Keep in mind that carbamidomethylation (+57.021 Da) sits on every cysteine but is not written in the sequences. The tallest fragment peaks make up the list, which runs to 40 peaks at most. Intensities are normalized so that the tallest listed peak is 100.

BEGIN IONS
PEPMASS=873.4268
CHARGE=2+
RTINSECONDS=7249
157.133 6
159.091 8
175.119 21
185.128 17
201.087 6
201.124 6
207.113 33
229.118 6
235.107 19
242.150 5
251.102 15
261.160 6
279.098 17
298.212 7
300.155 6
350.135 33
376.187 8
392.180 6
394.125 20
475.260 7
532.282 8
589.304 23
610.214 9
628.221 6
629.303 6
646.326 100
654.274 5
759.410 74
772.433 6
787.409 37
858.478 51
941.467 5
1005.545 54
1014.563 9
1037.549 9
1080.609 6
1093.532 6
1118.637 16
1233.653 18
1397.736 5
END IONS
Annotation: 175.119 y1, 475.260 y5, 532.282 y6, 589.304 y7, 646.326 y8, 759.410 y9, 858.478 y10, 1005.545 y11, 1118.637 y12, 1233.653 y13, 235.107 b2, 350.135 b3, 628.221 b5, 629.303 y8-NH3, 610.214 b5-H2O, 207.113 a2, 201.124 int DL-CO, 229.118 int DL, 251.102 int DY-CO, 261.160 int LF, 279.098 int DY, 376.187 int DLF, 392.180 int YDL, 394.125 int DYD
Possible peptides: {"SFDYDLFVIGGGSGGVR": "very high, 99%"}
Modified residues: none
Calculated mass: 1744.8420 Da
Precursor mass error: -1.7 ppm
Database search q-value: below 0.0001
Taxon: Ruegeria pomeroyi
Order taken from the database: S1-F2, S13-V16

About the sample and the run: The study covers Alteromonas macleodii and Ruegeria pomeroyi DSS-3. The sample: strain: DSS-3; material: cells; medium: acetate. Proteins were cut into peptides with trypsin. MS/MS acquired on Orbitrap Fusion.